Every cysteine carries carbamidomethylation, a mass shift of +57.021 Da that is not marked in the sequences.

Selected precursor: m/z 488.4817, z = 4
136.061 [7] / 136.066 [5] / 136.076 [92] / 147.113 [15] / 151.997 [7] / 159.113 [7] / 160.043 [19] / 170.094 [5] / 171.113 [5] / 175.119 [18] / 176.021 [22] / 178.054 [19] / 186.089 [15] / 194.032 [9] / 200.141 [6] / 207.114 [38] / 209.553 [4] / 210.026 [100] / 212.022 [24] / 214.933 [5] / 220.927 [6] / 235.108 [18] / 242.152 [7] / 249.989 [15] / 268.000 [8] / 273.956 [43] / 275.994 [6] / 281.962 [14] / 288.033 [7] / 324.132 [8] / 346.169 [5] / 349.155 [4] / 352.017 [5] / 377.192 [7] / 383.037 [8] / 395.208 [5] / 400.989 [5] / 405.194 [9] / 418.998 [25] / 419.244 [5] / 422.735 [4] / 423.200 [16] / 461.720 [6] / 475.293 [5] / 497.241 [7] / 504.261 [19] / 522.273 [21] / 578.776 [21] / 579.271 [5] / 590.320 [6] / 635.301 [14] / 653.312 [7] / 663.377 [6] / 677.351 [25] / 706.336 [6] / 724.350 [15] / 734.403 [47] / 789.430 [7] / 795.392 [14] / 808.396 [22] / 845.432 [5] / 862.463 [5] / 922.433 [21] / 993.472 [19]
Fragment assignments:
136.076 → immonium Y
147.113 → y1
324.132 → b3
349.155 → internal YAN
395.208 → a4
405.194 → b4-H2O
423.200 → b4
461.720 → y8^2
475.293 → y4
497.241 → y9^2
504.261 → b5-H2O
522.273 → b5
578.776 → y10^2
590.320 → y5
635.301 → b6-H2O
653.312 → b6
677.351 → y6
706.336 → b7-H2O
724.350 → b7
795.392 → b8
808.396 → y7
922.433 → y8
993.472 → y9
Top hit: EGHVVMAAYANMSDEAKK
Confidence in the match: 0.99
Modifications: none
Molecular formula: C82H131N23O28S2
Calculated mass: 1949.8975 Da
Share of listed intensity explained: 39%
Precursor neutral mass: 1949.898 Da

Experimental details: Proteins were proteolysed with trypsin. The spectra were recorded on Q Exactive.